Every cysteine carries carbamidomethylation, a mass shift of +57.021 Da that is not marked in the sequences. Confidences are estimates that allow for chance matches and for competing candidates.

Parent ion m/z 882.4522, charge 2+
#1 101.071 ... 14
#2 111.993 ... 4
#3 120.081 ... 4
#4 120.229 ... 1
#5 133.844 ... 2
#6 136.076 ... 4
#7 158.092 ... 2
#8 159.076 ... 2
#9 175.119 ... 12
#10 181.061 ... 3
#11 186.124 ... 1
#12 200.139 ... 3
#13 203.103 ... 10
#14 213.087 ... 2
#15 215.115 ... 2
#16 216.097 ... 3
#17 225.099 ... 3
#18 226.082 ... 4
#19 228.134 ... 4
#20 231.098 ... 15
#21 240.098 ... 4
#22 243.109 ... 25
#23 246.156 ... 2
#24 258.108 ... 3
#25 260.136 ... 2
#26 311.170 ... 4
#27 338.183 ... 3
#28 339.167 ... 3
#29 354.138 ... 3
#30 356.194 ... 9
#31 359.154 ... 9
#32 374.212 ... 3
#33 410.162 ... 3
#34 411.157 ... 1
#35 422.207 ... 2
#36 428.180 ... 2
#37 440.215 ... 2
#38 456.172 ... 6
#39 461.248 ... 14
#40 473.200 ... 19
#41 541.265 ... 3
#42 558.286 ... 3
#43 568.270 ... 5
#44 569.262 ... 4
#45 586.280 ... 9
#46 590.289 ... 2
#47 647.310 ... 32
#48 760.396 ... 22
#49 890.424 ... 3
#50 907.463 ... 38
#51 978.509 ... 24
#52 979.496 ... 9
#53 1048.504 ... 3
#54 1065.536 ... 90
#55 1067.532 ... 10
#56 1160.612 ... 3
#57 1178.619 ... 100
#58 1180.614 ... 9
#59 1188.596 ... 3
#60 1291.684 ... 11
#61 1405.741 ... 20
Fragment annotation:
101.071: immonium Q
120.081: immonium F
158.092: y1-NH3
159.076: SA internal
175.119: y1
200.139: NI-CO internal
203.103: a2
213.087: b2-H2O
215.115: QN-CO internal
216.097: SQ internal
228.134: NI internal
231.098: b2
240.098: EQ-H2O internal
243.109: QN internal
246.156: y2
258.108: EQ internal
356.194: QNI internal
359.154: b3
374.212: y3
456.172: b4-NH3
461.248: y4
473.200: b4
558.286: a5
568.270: b5-H2O
569.262: b5-NH3
586.280: b5
590.289: y5
647.310: y6
760.396: y7
907.463: y8
978.509: y9
1048.504: y10-NH3
1065.536: y10
1160.612: y11-H2O
1178.619: y11
1405.741: y13
Top candidate: TEQNILSAFIGESQAR
Posterior probability: 0.99
Lower-ranked matches: -
Modified residues: none
Mass error: +2.8 ppm
Matched intensity: 85%
Bonds covered: 14 of 15
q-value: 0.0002

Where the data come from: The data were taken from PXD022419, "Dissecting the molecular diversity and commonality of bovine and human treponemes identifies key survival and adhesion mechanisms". The sample: organism: Treponema pedis; material: cell pellet. Protein digestion was performed with trypsin. Data acquired on Q Exactive.